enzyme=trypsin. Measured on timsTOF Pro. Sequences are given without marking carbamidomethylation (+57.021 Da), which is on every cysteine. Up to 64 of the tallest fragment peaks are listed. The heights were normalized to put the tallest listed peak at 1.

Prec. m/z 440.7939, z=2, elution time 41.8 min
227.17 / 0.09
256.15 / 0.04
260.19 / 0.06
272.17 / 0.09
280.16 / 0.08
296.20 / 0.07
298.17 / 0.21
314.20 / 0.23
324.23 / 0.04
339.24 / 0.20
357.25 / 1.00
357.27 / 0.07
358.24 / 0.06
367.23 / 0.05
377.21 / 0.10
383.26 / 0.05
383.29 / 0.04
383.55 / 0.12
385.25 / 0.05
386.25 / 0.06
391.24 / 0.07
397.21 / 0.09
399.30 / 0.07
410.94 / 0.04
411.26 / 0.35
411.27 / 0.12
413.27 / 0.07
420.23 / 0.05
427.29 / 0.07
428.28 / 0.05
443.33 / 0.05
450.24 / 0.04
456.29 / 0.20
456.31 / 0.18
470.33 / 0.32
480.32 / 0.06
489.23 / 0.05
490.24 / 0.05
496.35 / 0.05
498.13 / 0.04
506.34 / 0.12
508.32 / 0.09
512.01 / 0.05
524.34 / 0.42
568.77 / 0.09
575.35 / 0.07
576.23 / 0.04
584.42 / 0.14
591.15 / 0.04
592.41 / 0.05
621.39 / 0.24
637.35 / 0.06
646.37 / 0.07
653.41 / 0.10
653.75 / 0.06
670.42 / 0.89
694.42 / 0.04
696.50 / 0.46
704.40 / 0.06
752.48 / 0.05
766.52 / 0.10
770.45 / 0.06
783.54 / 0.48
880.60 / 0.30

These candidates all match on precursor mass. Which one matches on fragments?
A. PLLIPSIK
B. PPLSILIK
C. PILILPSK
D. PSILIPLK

D
Matched ions (b and y): 4 for A, 4 for B, 2 for C and 9 for D.

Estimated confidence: 99%
Assignments: y(3) 357.25 | y(7) 783.54 | y(6) 696.50 | b(5) 524.34 | b(4) 411.26 | y(4) 470.33 | b(6) 621.39 | SIL internal 314.20 | b(3) 298.17 | y(3)-H2O 339.24 | b(5)-H2O 506.34 | b(3)-H2O 280.16 | SIL-H2O internal 296.20 | SILI internal 427.29 | y(2) 260.19 | y(7)-H2O++ 383.26 | a(5) 496.35 | LIP internal 324.23